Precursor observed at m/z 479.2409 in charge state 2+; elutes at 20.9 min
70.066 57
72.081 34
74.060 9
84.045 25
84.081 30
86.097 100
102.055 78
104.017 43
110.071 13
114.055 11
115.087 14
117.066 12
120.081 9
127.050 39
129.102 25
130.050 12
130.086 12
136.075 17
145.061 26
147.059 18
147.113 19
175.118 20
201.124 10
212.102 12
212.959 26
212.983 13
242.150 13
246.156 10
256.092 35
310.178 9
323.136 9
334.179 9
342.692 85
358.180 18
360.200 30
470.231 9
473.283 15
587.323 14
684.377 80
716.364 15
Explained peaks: y1 = 175.118; y2 = 246.156; y3 = 360.200; y4 = 473.283; y5 = 587.323; y6 = 684.377; y6++ = 342.692; b2 = 145.061; y6-NH3++ = 334.179; b2-H2O = 127.050; b3-H2O = 256.092; a2 = 117.066; precursor-H2O++ = 470.231; internal-PN = 212.102; imm(P) = 70.066; imm(E-H2O) = 84.045; imm(L/I) = 86.097; imm(E) = 102.055
Top candidate: GSEPNINAR
P(correct): 99%
PTMs: none
Chemical formula: C38H64N14O15
Error: -0.3 ppm
Matched intensity: 63%
Cleavages seen: 7 of 8
Protein: Unconventional myosin-Vb (MYO5B, A0A3Q1MKF2)
Residues: 1278-1286
Species: Bos taurus
Observed mass: 956.467 Da
Stretches of unproven order: G1-S2

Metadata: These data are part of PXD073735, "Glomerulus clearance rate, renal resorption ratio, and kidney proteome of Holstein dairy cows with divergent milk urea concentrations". Species of origin: Bos taurus. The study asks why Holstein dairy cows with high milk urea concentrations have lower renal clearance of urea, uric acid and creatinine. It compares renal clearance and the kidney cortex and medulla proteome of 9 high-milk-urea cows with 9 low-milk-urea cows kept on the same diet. Sample conditions: strain: German Holstein; material: kidney cortex and medulla; medium: total mixed ration, 15% crude protein. The protein sample was treated with trypsin for digestion. Data acquired on Q Exactive HF.